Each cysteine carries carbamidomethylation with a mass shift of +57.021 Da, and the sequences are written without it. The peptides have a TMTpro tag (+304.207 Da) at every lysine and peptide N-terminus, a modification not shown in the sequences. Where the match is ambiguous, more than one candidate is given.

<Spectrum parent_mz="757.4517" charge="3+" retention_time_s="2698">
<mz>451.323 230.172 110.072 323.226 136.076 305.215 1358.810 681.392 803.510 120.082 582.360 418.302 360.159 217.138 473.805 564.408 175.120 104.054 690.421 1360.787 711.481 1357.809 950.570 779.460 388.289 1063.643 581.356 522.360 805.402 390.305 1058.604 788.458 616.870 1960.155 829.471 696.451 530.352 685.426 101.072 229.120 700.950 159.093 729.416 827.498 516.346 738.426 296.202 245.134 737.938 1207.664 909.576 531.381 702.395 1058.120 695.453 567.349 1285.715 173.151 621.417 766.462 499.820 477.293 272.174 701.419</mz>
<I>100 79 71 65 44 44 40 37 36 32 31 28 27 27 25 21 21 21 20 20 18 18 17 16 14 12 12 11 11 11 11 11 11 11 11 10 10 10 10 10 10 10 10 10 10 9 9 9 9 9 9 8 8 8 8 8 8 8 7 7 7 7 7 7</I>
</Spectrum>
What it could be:
#1 FKNYAELTIMK (99%)
Modifications: only the fixed ones; Calculated mass: 2269.3326 Da; Explained intensity: 32%; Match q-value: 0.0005; Protein match: CLIP-associating protein 1 (Clasp1, Q80TV8); Location: 1378-1388; Species: Mus musculus
Peak labels: imm M at 104.054 | imm F at 120.082 | imm Y at 136.076 | whole tag at 305.215 | y(1) at 451.323 | b(3)++ at 499.820 | b(4)++ at 581.356 | y(2) at 582.360 | b(5)++ at 616.870 | b(6)++ at 681.392 | y(3) at 695.453 | b(7)-NH3++ at 729.416 | b(7)++ at 737.938 | y(4)-NH3 at 779.460 | b(8)++ at 788.458 | y(5) at 909.576

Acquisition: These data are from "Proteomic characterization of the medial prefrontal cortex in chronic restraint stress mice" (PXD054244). Sample origin: Mus musculus. Experimental condition: material: medial prefrontal cortex. Enzyme used for proteolysis: trypsin. Acquisition was done on Orbitrap Fusion Lumos.